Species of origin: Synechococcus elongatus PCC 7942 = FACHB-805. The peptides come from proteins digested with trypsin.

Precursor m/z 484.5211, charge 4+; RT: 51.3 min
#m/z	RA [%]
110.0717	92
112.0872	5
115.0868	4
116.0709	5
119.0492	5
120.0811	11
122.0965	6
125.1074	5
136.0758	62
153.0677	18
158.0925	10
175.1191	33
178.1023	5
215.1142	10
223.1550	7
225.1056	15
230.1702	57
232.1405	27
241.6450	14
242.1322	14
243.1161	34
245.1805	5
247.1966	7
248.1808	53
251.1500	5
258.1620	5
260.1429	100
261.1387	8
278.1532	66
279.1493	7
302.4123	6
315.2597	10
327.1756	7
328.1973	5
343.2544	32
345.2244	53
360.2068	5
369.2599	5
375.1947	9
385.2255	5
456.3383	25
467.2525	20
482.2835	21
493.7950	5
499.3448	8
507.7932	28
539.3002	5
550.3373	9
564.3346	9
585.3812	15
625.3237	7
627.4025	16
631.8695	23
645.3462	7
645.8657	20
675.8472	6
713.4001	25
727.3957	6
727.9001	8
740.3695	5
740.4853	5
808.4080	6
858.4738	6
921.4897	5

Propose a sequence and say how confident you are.
1. [+229.1629]-LLETGDRLYYHLGR (firm, 99%)

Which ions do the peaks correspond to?
  110.0717 imm H
  136.0758 imm Y
  230.1702 cleaved tag
  345.2244 y3
  175.1191 y1
  343.2544 b1
  507.7932 b7^2+
  232.1405 y2
  456.3383 b2
  482.2835 y4
  645.8657 b9^2+
  585.3812 b3
  241.6450 y4^2+
  315.2597 a1
  158.0925 y1-NH3
  215.1142 y2-NH3
  564.3346 b8^2+
  727.9001 b10^2+ 13C
  625.3237 y10^2+
  223.1550 HL-CO internal
  645.3462 y5
  675.8472 y11^2+
  808.4080 y6
  858.4738 b6
  727.3957 b10^2+
  740.3695 y12^2+
  251.1500 HL internal
  112.0872 imm R-NH3
  921.4897 y7
  328.1973 y3-NH3
  539.3002 y8^2+

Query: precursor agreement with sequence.
The error is -1.2 ppm, given a calculated m/z of 484.5217.

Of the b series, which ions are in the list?
b1, b2, b3, b6, b7, b8, b9 and b10.

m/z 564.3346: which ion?
The peak at m/z 564.3346 is the ion b8^2+, which here means the first 8 residues (LLETGDRL), charge 2+.